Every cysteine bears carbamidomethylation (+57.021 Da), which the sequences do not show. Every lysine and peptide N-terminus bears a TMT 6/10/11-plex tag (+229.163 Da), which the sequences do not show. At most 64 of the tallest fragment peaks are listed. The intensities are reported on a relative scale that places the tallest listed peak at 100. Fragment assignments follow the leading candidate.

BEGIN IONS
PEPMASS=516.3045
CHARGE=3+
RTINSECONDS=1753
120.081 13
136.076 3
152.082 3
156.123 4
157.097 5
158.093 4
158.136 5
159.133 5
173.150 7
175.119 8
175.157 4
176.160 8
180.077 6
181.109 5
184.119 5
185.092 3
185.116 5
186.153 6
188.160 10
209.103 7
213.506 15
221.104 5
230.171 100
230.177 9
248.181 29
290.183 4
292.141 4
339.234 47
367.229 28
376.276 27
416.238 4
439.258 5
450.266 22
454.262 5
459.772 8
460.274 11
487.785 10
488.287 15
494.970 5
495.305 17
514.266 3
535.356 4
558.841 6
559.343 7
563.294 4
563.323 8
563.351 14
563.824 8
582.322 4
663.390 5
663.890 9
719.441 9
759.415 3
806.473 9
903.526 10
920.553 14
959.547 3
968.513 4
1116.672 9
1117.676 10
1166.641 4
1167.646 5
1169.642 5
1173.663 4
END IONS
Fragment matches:
tag ion: 230.171
a1+: 339.234
b1+: 367.229
y1+: 376.276
b2-CH4SO+: 450.266
b3-CH4SO+: 563.351
y6+: 920.553
immonium F: 120.081
y6-NH3+: 903.526
y8-CH4SO+ iso1: 1117.676
y5-NH3+: 806.473
y8-CH4SO+: 1116.672
y4-NH3+: 719.441
prec-CH4SO+++: 494.970
b1++: 184.119
y8-NH3++: 582.322
b2+: 514.266
Best hit: HM[Oxidation]LPSGFRK
Certainty: 95%
Could also be: n/a
PTMs: oxidation on M2 | Elemental formula: C64[13C]8H117N17[15N]2O16S | Calculated mass: 1545.8855 Da | Precursor mass error: +4.0 ppm | Matched intensity: 51% | Cleavages seen: 4 of 8 | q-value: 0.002 | From protein: Large ribosomal subunit protein eL32 (Rpl32, P62911) | Protein positions: 68-76

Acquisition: Species: Mus musculus. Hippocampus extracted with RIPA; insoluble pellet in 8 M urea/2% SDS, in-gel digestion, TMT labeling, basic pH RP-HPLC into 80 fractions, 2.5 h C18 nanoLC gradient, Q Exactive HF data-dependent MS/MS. The peptides come from proteins digested with trypsin. Fragmentation by HCD; spectra measured on Q Exactive HF.